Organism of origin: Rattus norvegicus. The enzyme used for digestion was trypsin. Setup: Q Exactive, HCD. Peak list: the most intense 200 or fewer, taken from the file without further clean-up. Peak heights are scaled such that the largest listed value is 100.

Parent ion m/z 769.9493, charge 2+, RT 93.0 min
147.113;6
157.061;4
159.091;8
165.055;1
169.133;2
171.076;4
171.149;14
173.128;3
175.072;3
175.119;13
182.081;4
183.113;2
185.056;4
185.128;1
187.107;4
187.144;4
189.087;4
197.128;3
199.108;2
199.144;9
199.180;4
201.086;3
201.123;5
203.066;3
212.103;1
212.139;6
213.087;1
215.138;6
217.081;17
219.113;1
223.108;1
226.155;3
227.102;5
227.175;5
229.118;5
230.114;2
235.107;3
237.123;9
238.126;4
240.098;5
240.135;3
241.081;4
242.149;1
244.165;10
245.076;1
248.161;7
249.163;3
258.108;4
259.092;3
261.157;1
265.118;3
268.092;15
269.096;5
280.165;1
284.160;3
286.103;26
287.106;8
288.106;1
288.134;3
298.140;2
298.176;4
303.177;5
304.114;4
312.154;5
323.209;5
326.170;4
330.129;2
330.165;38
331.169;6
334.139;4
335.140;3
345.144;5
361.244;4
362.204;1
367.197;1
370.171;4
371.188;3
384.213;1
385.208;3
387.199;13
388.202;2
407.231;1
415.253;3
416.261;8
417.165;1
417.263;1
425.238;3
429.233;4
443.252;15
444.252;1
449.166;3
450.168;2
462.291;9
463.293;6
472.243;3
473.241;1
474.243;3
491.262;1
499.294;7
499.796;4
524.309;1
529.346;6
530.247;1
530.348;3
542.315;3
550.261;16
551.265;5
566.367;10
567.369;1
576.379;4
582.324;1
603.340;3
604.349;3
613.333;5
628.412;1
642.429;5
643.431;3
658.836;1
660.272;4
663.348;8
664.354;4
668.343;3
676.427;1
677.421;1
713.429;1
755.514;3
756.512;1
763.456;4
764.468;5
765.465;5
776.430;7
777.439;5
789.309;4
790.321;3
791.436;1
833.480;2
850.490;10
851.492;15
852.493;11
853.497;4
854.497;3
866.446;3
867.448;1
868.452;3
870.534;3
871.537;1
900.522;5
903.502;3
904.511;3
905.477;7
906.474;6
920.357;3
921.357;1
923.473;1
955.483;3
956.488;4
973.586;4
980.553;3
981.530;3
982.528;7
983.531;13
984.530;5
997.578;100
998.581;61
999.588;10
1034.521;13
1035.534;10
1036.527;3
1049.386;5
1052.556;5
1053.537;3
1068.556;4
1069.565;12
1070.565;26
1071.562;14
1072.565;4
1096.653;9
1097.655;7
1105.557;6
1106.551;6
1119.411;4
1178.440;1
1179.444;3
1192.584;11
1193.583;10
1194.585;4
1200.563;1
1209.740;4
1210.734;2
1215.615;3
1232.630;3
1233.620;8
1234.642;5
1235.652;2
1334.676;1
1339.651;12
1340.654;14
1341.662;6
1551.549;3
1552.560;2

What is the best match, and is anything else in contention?
1. SELLVPGSQLVLGAR 98%

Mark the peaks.
y10 997.578
y10 13C 998.581
b3 330.165
b2 217.081
b4 443.252
y1 175.119
y10 13C2 999.588
y11 1096.653
y4 416.261
y10++ 499.294
y11 13C 1097.655
b3 13C 331.169
y3 303.177
b3-H2O 312.154
y9 900.522
y12 1209.740
internal PGSQ 370.171
a2 189.087
y10++ 13C 499.796
a4 415.253
y10-NH3 980.553
b4-H2O 425.238
b5 542.315
y12 13C 1210.734
internal PGSQLV 582.324
b5-H2O 524.309
y4 13C 417.263
y6 628.412
b4 13C 444.252
internal LGA 242.149

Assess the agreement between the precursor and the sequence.
Calculated m/z 769.9487 implies an error of +0.8 ppm.

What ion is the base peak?
Ion: y10. m/z: 997.578. Corresponds to the last 10 residues (PGSQLVLGAR), charge 1+.